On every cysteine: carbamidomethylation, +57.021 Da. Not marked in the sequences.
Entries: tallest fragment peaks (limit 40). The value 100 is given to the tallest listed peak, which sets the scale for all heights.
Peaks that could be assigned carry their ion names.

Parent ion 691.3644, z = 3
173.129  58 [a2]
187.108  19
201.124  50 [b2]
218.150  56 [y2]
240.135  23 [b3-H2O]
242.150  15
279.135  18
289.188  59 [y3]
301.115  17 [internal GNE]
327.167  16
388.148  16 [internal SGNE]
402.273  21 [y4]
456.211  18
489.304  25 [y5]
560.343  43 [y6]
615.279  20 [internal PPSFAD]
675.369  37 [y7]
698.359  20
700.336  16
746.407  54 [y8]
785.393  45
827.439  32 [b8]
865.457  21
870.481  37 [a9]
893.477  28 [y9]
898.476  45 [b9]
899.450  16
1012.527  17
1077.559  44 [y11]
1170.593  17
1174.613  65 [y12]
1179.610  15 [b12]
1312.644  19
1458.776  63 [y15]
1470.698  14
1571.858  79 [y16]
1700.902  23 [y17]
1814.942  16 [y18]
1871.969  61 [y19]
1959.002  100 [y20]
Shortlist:
1. LSGNEIGRAPPSFADASIAAK (high)
PTMs: none | Calculated mass: 2071.0698 Da | Precursor error: +0.7 ppm | From protein: F-ATPase gamma subunit (CELE_Y69A2AR.18, Q95XJ0) | Protein positions: 153-173 | Species: Caenorhabditis elegans | Measured neutral mass: 2071.071 Da | Peptide ends: one end was not made by the enzyme

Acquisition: The biological source of the sample is Caenorhabditis elegans. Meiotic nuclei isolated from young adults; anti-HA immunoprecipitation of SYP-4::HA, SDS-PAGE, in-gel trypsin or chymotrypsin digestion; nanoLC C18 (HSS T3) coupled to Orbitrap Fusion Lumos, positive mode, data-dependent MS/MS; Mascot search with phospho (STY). Sample details: strain: syp-4::ha(ie29); gfp::cosa-1(meIs8); genotype: HA-tagged SYP-4, GFP-tagged COSA-1; material: meiotic nuclei from germline; time: young adult (48 hours after L1); medium: peptone-enriched nematode growth medium with E. coli OP50; treatment: bait: anti-HA antibody (SYP-4::HA); extract: anti-HA immunoprecipitation, in-gel digestion. The protein sample was treated with chymotrypsin for digestion.